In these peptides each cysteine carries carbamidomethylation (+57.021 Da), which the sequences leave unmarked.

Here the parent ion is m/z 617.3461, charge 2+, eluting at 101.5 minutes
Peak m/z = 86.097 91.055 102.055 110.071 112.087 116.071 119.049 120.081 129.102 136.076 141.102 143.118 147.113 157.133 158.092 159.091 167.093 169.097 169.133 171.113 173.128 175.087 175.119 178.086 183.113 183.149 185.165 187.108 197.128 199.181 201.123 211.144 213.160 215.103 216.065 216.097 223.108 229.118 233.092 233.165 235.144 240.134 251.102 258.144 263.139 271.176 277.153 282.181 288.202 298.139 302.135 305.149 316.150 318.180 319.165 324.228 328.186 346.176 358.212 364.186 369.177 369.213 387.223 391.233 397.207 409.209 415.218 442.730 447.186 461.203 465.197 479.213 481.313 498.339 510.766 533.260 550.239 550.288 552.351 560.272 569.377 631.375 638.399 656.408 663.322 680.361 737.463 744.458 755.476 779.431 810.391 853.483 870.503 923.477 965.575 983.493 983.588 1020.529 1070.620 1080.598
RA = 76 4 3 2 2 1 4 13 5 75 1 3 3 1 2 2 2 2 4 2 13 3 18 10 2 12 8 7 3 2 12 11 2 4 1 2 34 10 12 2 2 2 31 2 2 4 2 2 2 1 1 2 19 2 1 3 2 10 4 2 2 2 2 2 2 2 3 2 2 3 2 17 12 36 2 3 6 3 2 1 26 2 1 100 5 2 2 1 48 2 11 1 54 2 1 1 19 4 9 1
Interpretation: YSLDVSAPLLR
Certainty: 0.99
Modified residues: none; Chemical formula: C56H92N14O17; Monoisotopic mass: 1232.6765 Da; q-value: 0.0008; Peptide ends: one end was not made by the enzyme; Residues the ladder does not order: P8-L9
Peak annotations:
* 656.408 = y6
* 86.097 = imm L/I
* 136.076 = imm Y
* 870.503 = y8
* 755.476 = y7
* 498.339 = y4
* 223.108 = a2
* 251.102 = b2
* 569.377 = y5
* 316.150 = int. SLD
* 983.588 = y9
* 175.119 = y1
* 479.213 = b4
* 173.128 = int. SL-CO
* 201.123 = int. SL
* 233.092 = b2-H2O
* 481.313 = y4-NH3
* 183.149 = int. PL-CO
* 211.144 = int. PL
* 229.118 = int. LD
* 346.176 = b3-H2O
* 1070.620 = y10
* 187.108 = int. VS
* 215.103 = int. DV
* 271.176 = y2-NH3
* 461.203 = b4-H2O
* 415.218 = int. SLDV
* 324.228 = int. PLL
* 183.113 = int. SL-H2O
* 552.351 = y5-NH3
* 240.134 = int. VSA-H2O
* 158.092 = y1-NH3
* 288.202 = y2
* 258.144 = int. VSA
* 282.181 = int. APL
* 328.186 = int. LDV
* 169.097 = int. AP
* 737.463 = y7-H2O
* 364.186 = b3
* 112.087 = imm R-NH3
* 369.213 = int. SAPL
* 560.272 = b5-H2O
* 302.135 = int. DVS
* 965.575 = y9-H2O
* 853.483 = y8-NH3
* 141.102 = int. AP-CO
* 298.139 = int. SLD-H2O
* 638.399 = y6-H2O

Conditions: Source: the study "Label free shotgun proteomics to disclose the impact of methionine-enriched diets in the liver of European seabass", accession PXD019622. Biological source: Dicentrarchus labrax. Experimental condition: material: liver; time: 85 days of feeding. enzyme=trypsin. Mass spectrometer: Q Exactive.